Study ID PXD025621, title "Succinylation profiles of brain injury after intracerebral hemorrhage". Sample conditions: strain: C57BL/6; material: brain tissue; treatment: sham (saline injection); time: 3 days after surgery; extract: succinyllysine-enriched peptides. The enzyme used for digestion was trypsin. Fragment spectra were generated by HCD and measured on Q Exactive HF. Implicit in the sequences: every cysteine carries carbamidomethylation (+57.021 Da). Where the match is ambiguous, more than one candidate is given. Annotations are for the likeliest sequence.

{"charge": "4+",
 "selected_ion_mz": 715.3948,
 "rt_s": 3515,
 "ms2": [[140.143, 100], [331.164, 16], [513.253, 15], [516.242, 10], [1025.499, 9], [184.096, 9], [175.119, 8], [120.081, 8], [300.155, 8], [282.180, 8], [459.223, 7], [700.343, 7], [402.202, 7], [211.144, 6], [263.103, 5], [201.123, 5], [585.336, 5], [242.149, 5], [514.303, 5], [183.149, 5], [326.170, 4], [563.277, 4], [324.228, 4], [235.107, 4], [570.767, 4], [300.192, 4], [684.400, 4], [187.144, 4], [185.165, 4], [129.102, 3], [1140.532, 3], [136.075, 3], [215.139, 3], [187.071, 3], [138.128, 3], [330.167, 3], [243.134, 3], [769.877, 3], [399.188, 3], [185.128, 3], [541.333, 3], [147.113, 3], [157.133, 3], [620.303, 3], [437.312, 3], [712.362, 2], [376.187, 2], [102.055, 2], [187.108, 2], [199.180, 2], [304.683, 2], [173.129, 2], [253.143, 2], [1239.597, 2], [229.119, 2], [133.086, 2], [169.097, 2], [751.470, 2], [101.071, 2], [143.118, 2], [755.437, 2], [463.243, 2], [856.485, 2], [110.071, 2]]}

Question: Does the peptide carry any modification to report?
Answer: Yes, the peptide bears succinylation on K19.

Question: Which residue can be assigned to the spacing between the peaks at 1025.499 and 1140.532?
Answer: The spacing of 115.033 matches aspartate (D), whose residue mass is 115.027.

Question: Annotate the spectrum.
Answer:
y1: 175.119
y5: 563.277
y6: 700.343
y8: 1025.499
y8²⁺: 513.253
y9: 1140.532
y9²⁺: 570.767
y10: 1239.597
y10²⁺: 620.303
y12²⁺: 712.362
y13²⁺: 769.877
b2: 201.123
b3: 300.192
b5: 541.333
b7: 751.470
y4-NH3: 459.223
b3-H2O: 282.180
a2: 173.129
internal LDA: 300.155
internal PLI: 324.228
internal TLD: 330.167
internal PLIL: 437.312
imm(Q): 101.071
imm(E): 102.055
imm(H): 110.071

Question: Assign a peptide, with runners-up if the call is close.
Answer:
1) LSVLQPLILETLDALVDPK[Succinyl]HSSVDR | 0.99

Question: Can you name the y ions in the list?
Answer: y1, y5, y6, y8, y9, y10, y12 and y13.

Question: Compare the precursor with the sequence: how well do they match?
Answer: Theory gives m/z 715.3932; the error is then +2.2 ppm.

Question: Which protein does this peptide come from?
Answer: Magnesium transporter MRS2 homolog, mitochondrial (Mrs2, Q5NCE8), residues 195 to 219.

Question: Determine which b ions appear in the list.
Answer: b2, b3, b5 and b7.